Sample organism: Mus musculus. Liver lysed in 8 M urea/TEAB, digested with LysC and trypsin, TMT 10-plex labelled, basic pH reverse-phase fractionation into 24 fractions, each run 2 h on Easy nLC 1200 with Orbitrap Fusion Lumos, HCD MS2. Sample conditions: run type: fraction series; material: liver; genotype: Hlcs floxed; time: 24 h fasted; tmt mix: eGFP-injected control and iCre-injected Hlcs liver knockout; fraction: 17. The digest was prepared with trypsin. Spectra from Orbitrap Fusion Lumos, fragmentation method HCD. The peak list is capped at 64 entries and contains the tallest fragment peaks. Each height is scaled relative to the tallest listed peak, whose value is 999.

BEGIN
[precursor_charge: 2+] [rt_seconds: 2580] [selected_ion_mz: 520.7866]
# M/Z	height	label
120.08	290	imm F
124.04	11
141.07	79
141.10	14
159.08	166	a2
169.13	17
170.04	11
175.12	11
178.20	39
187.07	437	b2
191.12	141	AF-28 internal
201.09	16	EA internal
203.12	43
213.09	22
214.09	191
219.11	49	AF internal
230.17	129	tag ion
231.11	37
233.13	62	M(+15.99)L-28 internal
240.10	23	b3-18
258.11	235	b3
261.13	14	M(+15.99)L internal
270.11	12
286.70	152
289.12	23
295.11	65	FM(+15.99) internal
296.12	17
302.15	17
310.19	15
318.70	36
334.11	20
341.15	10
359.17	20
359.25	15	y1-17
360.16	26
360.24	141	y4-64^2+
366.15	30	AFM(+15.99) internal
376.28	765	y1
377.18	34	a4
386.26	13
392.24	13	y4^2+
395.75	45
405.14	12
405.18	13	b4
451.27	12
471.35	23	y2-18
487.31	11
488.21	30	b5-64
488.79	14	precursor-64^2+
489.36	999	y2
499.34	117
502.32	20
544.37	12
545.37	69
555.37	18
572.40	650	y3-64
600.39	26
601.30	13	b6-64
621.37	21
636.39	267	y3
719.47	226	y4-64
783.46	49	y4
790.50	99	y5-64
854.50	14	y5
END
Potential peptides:
1) GEAFM(+15.99)LK(+229.16): almost certain
Modifications: oxidation on M5 and a TMT 6/10/11-plex tag on K7; Precursor mass error: +1.1 ppm; Cleavages seen: 5 of 6; Order not fixed by the main ion series: G1-E2